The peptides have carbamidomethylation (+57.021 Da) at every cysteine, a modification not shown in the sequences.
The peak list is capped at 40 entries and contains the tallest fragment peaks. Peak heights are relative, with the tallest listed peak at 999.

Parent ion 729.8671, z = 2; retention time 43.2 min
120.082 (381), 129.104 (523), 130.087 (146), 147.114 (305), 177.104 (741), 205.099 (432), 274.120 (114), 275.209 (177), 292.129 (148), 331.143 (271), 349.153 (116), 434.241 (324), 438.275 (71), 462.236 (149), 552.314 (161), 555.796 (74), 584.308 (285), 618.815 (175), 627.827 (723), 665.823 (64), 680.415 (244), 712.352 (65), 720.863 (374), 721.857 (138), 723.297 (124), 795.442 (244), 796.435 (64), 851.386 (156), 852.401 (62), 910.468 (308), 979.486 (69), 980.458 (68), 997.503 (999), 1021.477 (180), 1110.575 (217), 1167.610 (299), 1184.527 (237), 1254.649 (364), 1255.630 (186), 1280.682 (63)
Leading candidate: GFSGLSDDKNYKK
Certainty: 99%
PTMs: none | Monoisotopic mass: 1457.7151 Da | Matched intensity: 91% | Cleavages seen: 11 of 12 | Protein match: BAG family molecular chaperone regulator 5 (BAG5, Q9UL15) | Residues: 29-41 | Species: Homo sapiens | Order not shown by the fragments: G1-F2
Fragment matches: {"120.082": "imm. F", "129.104": "y1-H2O", "130.087": "y1-NH3", "147.114": "y1", "177.104": "a2", "205.099": "b2", "274.120": "b3-H2O", "275.209": "y2", "292.129": "b3", "331.143": "b4-H2O", "349.153": "b4", "434.241": "a5", "438.275": "y3", "462.236": "b5", "552.314": "y4", "555.796": "y9++", "584.308": "y10++", "618.815": "y11-H2O++", "627.827": "y11++", "680.415": "y5", "720.863": "precursor-H2O++", "795.442": "y6", "910.468": "y7", "979.486": "y8-H2O", "980.458": "y8-NH3", "997.503": "y8", "1021.477": "b10", "1110.575": "y9", "1167.610": "y10", "1184.527": "b11", "1254.649": "y11"}

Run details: Sample from Homo sapiens. Fragmentation used: HCD.